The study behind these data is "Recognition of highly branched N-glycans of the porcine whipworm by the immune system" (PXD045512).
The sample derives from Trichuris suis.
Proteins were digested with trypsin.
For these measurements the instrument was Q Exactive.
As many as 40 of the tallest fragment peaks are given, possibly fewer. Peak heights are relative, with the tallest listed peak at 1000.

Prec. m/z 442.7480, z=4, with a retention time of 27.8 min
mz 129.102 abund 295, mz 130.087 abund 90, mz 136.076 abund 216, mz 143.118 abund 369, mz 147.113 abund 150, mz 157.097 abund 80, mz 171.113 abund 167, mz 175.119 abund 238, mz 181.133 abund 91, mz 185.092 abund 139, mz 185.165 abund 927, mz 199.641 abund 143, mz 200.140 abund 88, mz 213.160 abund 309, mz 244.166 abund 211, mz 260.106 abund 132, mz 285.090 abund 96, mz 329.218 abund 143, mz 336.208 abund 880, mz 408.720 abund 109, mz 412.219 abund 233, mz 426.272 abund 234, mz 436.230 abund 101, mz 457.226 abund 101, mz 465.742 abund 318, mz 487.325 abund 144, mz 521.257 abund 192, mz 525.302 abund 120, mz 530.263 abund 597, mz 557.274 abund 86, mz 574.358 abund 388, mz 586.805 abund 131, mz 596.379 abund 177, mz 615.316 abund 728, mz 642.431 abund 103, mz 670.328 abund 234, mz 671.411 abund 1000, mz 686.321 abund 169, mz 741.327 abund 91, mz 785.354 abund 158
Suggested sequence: KLSPLGLENIEENRR
Assignment confidence: 99%
Theoretical neutral mass: 1766.9639 Da | Explained intensity: 32% | Protein match: Fructose-bisphosphate aldolase (M513_00518, A0A085MNM9) | Location: 73-87 | Stretches of unproven order: K1-S3, I10-R14
Assigned peaks:
mz 129.102 abund 295 [none], mz 130.087 abund 90 [none], mz 136.076 abund 216 [none], mz 143.118 abund 369 [none], mz 147.113 abund 150 [none], mz 157.097 abund 80 [none], mz 171.113 abund 167 [none], mz 175.119 abund 238 [y(1)], mz 181.133 abund 91 [none], mz 185.092 abund 139 [none], mz 185.165 abund 927 [none], mz 199.641 abund 143 [none], mz 200.140 abund 88 [none], mz 213.160 abund 309 [none], mz 244.166 abund 211 [none], mz 260.106 abund 132 [none], mz 285.090 abund 96 [none], mz 329.218 abund 143 [b(3)], mz 336.208 abund 880 [none], mz 408.720 abund 109 [y(6) 2+], mz 412.219 abund 233 [none], mz 426.272 abund 234 [b(4)], mz 436.230 abund 101 [none], mz 457.226 abund 101 [y(7)-NH3 2+], mz 465.742 abund 318 [y(7) 2+], mz 487.325 abund 144 [none], mz 521.257 abund 192 [y(8)-H2O 2+], mz 525.302 abund 120 [none], mz 530.263 abund 597 [y(8) 2+], mz 557.274 abund 86 [y(4)-NH3], mz 574.358 abund 388 [none], mz 586.805 abund 131 [y(9) 2+], mz 596.379 abund 177 [b(6)], mz 615.316 abund 728 [y(10) 2+], mz 642.431 abund 103 [none], mz 670.328 abund 234 [none], mz 671.411 abund 1000 [none], mz 686.321 abund 169 [y(5)-NH3], mz 741.327 abund 91 [none], mz 785.354 abund 158 [none]